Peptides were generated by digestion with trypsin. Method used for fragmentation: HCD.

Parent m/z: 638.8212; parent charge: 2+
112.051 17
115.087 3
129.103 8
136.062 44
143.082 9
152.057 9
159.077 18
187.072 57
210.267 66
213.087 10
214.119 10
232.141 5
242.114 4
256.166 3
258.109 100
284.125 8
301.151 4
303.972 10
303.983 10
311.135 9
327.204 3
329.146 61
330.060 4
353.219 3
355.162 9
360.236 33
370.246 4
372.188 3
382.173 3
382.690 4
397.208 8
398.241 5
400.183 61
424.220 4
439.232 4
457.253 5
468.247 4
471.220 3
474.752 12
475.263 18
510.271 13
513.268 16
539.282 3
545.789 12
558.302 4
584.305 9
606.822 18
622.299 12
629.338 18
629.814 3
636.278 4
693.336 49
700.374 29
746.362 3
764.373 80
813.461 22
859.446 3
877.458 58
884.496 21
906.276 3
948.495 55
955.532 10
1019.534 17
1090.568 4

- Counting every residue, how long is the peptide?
  13 residues.

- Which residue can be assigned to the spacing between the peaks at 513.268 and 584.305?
  It works out to 71.037, which fits alanine (A) (residue mass 71.037).

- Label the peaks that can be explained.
  int. AA-CO (115.087), y1-H2O (129.103), int. AA (143.082), a2 (159.077), b2 (187.072), int. AAA (214.119), int. AAL (256.166), b3 (258.109), a4 (301.151), b4-H2O (311.135), int. AAAL (327.204), b4 (329.146), y3 (360.236), a5 (372.188), b5-H2O (382.173), y7^2 (382.690), b5 (400.183), y8^2 (439.232), y4-H2O (457.253), y9^2 (474.752), y4 (475.263), y10^2 (510.271), b6 (513.268), y11^2 (545.789), y5-CH4SO (558.302), b7 (584.305), precursor-CH4SO^2 (606.822), y5 (622.299), y6-CH4SO (629.338), precursor-H2O^2 (629.814), y6 (693.336), y7-CH4SO (700.374), y7 (764.373), y8-CH4SO (813.461), y8 (877.458), y9-CH4SO (884.496), y9 (948.495), y10-CH4SO (955.532), y10 (1019.534), y11 (1090.568)

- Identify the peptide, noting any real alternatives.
  DAAAALAAM(+15.99)N(+0.98)GRK
Confidence in the match: 99%